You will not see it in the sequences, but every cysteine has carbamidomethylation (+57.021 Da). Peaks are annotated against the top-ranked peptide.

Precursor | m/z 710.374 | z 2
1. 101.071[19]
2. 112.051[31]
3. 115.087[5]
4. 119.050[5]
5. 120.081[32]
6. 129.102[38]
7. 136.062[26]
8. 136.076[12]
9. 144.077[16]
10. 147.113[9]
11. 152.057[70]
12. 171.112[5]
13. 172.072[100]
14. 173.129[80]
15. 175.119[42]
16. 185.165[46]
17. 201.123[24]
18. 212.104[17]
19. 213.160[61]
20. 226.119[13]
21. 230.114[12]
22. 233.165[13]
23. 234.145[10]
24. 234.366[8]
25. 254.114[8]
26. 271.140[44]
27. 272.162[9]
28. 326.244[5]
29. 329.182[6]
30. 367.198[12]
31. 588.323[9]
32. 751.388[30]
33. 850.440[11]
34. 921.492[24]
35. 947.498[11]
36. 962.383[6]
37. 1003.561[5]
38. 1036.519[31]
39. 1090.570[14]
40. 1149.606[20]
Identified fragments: 175.119 is y1+ +R, 588.323 is y4+ +YLH, 751.388 is y5+ +Y, 921.492 is y7+ +AV, 1036.519 is y8+ +D, 1149.606 is y9+ +L, 172.072 is b1+ +(carb)-Q, 271.140 is b2+ +V, 254.114 is b2-NH3+, 367.198 is b3-NH3+, 144.077 is a1+, 101.071 is imm Q, 136.076 is imm Y
Candidate sequences: {"(carb)-QVLDAVYYLHR": "99%"}
Modified residues: carbamylation on the N-terminus
Matched intensity: 39%
Taxon: Homo sapiens
Stretches of unproven order: A5-V6, Y8-H10

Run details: Sample origin: Homo sapiens. Conditions of this sample: material: lung tissue; clinical group: lung squamous cell carcinoma tumor; method: label-free LC-MS/MS, Q Exactive, basic reversed-phase fractionation; fraction: bRPLC fraction 05. Proteolysis was carried out with trypsin. These are HCD spectra.